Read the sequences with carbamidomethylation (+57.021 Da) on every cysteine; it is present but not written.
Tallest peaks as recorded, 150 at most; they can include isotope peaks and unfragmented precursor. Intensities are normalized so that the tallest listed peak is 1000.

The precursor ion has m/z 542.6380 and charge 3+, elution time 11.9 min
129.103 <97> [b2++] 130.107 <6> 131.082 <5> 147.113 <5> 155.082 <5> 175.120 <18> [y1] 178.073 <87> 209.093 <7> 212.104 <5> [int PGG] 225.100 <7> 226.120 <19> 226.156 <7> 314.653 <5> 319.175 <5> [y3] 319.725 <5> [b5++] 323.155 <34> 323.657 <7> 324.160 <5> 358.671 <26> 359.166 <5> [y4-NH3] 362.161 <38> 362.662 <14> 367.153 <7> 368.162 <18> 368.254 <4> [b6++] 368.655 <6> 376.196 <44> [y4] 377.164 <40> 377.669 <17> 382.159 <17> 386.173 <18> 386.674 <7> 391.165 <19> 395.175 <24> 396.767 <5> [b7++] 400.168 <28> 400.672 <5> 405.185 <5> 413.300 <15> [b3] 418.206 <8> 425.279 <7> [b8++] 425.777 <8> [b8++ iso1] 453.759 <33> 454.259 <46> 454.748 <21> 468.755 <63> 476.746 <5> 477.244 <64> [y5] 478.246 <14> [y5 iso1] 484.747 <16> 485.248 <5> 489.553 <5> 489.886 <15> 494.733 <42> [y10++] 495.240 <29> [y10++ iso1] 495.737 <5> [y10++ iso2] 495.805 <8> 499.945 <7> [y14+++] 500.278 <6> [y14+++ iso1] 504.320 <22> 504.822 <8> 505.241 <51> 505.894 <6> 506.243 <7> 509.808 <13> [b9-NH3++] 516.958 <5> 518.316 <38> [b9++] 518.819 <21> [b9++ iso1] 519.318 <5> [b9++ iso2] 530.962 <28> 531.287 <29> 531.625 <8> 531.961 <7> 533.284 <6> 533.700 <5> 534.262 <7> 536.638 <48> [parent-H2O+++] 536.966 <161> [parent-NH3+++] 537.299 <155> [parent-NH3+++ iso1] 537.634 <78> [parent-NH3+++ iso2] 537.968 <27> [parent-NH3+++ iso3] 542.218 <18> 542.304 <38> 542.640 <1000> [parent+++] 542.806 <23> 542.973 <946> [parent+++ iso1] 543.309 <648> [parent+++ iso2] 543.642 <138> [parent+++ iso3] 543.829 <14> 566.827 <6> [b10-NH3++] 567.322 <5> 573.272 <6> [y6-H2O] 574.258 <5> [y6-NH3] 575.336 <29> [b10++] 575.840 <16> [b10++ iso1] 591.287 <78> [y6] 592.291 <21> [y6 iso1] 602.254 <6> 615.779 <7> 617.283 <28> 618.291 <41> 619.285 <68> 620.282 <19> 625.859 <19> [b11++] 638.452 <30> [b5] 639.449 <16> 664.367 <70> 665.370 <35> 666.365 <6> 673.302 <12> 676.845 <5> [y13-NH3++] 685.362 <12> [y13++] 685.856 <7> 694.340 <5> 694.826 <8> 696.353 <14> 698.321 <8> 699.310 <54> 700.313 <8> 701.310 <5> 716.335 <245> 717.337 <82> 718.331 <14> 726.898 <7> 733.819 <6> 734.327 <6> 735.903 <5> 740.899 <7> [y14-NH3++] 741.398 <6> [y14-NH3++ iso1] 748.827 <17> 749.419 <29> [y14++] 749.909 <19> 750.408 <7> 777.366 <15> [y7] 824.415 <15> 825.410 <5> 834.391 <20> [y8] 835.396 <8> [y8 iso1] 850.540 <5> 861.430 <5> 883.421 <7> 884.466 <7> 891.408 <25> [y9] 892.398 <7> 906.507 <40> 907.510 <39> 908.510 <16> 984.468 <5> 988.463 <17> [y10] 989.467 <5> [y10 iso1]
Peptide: KKRPKPGGWNTGGSR - 99%
Modified residues: none
Precursor error: +0.7 ppm
Share of listed intensity explained: 67%
Source protein: Major prion protein (PRNP, P04156)
Position in protein: 23-37
Precursor neutral mass: 1624.892 Da

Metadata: Sample origin: Homo sapiens. The sample: strain: MDA-MB-231 bone tropic 1833 subclone; material: conditioned medium (secretome); treatment: normoxia (21% oxygen); time: 24 h; medium: serum-free DMEM; method: label-free. These are HCD spectra.